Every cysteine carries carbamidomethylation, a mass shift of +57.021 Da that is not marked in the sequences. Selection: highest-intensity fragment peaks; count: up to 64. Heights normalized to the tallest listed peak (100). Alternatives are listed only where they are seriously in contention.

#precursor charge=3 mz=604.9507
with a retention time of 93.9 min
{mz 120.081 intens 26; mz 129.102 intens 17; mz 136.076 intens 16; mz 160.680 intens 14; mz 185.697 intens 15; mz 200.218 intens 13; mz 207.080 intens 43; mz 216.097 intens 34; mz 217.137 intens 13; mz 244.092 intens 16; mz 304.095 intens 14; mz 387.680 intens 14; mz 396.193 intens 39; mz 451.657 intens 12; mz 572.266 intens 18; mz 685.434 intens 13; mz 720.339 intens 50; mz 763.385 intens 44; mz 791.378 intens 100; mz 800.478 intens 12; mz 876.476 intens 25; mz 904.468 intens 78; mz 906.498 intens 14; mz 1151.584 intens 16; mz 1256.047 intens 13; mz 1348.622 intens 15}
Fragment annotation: 207.080 = y2 | 720.339 = b7 | 791.378 = b8 | 396.193 = b8++ | 904.468 = b9 | 387.680 = b8-NH3++ | 763.385 = a8 | 216.097 = internal SQ | 244.092 = internal DGA | 304.095 = internal MDG | 136.076 = imm(Y)
Possible peptides:
1) YRGTAGNALMDGASQLMG - tentative, 60%
2) other - tentative, 40%

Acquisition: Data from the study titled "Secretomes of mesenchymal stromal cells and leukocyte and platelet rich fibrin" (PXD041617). organism=Homo sapiens. The sample: material: L-PRF conditioned medium; extract: conditioned medium, 3 kDa ultrafiltration. The sample was digested using trypsin. Note that the data were acquired on LTQ Orbitrap Elite with HCD fragmentation.